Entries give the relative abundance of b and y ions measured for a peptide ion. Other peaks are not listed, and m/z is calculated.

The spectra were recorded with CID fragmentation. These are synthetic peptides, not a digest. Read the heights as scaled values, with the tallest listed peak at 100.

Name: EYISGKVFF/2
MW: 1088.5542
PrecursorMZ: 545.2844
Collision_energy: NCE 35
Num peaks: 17
166.09 26 y1
293.11 17 b2
313.15 65 y2
389.21 7 b7++
399.23 33 y7++
406.20 12 b3
412.22 7 y3
462.74 17 b8++
480.76 4 y8++
493.23 5 b4
540.32 1 y4
597.34 52 y5
678.35 2 b6
684.37 100 y6
777.41 14 b7
797.46 32 y7
924.48 17 b8

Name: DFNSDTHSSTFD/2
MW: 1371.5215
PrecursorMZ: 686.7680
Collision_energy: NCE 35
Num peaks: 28
263.10 6 b2
281.11 18 y2
377.15 4 b3
382.16 8 y3
397.67 2 y7++
409.16 2 b7++
452.68 2 b8++
455.18 5 y8++
464.18 5 b4
469.19 5 y4
496.19 1 b9++
498.70 3 y9++
546.72 14 b10++
555.72 17 y10++
556.22 15 y5
579.20 17 b5
620.25 100 b11++
629.25 16 y11++
693.28 1 y6
794.33 12 y7
817.31 9 b7
904.34 6 b8
909.36 11 y8
991.38 19 b9
996.39 18 y9
1092.42 50 b10
1110.43 23 y10
1239.49 3 b11

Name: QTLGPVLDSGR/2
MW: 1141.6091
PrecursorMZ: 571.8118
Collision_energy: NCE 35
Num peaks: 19
230.11 12 b2
232.14 3 y2
319.17 23 y3
343.20 6 b3
372.21 32 y7++
400.22 6 b4
400.72 23 y8++
434.20 67 y4
457.26 36 y9++
507.78 3 y10++
547.28 100 y5
596.34 2 b6
646.35 5 y6
709.42 1 b7
743.40 51 y7
800.43 56 y8
824.45 6 b8
913.51 30 y9
1014.56 1 y10

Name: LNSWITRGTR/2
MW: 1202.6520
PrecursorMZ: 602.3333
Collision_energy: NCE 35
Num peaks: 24
175.12 9 y1
228.13 18 b2
276.17 3 y2
295.67 3 y5++
315.17 14 b3
333.19 24 y3
352.21 4 y6++
436.24 10 b7++
445.25 85 y7++
464.75 2 b8++
488.77 30 y8++
489.29 16 y4
501.25 100 b4
515.28 5 b9++
545.79 22 y9++
590.34 10 y5
614.33 3 b5
703.42 9 y6
715.38 2 b6
871.48 25 b7
889.50 69 y7
928.50 7 b8
976.53 10 y8
1029.55 52 b9

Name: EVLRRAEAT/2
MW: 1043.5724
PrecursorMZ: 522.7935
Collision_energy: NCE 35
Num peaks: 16
191.10 5 y2
229.12 4 b2
327.71 9 b5++
352.20 2 y6++
363.22 12 b6++
391.18 2 y4
408.74 6 y7++
427.75 100 b7++
458.27 72 y8++
463.26 61 b8++
498.30 5 b4
547.28 8 y5
654.40 2 b5
725.44 1 b6
854.48 2 b7
925.52 2 b8

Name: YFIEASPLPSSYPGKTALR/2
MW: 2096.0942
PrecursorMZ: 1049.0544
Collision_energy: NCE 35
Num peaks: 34
311.14 4 b2
424.22 2 b3
460.29 6 y4
553.27 5 b4
588.38 11 y5
624.30 5 b5
645.40 5 y6
693.89 15 y13++
711.33 6 b6
737.41 15 y14++
742.46 47 y7
772.93 15 y15++
808.39 4 b7
819.41 1 b15++
837.45 12 y16++
893.99 8 y17++
905.52 12 y8
921.47 13 b8
967.52 2 y18++
992.55 9 y9
1018.52 15 b9
1079.58 8 y10
1105.56 2 b10
1176.64 100 y11
1192.59 1 b11
1289.72 7 y12
1355.65 6 b12
1386.77 100 y13
1473.81 35 y14
1544.84 11 y15
1637.82 1 b15
1673.89 4 y16
1809.91 2 b17
1922.99 2 b18

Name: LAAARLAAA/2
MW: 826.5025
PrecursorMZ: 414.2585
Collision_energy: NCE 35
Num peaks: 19
161.09 21 y2
185.13 38 b2
232.13 1 y3
256.17 7 b3
298.70 1 b6++
322.20 6 y7++
327.20 3 b4
334.22 17 b7++
345.21 3 y4
357.72 3 y8++
369.73 70 b8++
483.30 6 b5
501.31 6 y5
572.35 13 y6
596.39 6 b6
643.39 100 y7
667.42 55 b7
714.43 8 y8
738.46 9 b8

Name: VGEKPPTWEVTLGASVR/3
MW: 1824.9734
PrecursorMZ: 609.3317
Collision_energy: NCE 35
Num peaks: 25
274.19 3 y2
352.21 2 y7++
361.22 9 y3
401.74 2 y8++
414.23 6 b4
432.26 15 y4
448.24 1 b8++
489.28 100 y5
512.76 10 b9++
559.30 2 y10++
562.29 23 b10++
602.36 13 y6
669.36 34 b12++
697.87 19 b13++
703.41 19 y7
709.39 2 b7
733.39 10 b14++
776.90 9 b15++
802.48 4 y8
826.44 2 b16++
835.45 2 y15++
863.96 2 y16++
895.47 3 b8
1024.51 6 b9
1123.58 2 b10

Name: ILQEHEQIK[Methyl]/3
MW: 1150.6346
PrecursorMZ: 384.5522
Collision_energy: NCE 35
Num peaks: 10
227.18 16 b2
311.17 1 b5++
334.69 2 y5++
355.23 1 b3
375.69 2 b6++
399.21 4 y6++
463.24 72 y7++
519.78 100 y8++
531.31 2 y4
668.37 1 y5

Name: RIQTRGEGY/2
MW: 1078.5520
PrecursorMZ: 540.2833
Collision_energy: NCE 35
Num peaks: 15
182.08 14 y1
239.10 21 y2
270.19 3 b2
328.20 27 b5++
356.71 10 b6++
398.25 21 b3
421.24 100 b7++
425.17 2 y4
449.75 64 b8++
499.30 14 b4
581.27 3 y5
655.40 4 b5
682.32 8 y6
810.37 20 y7
923.46 25 y8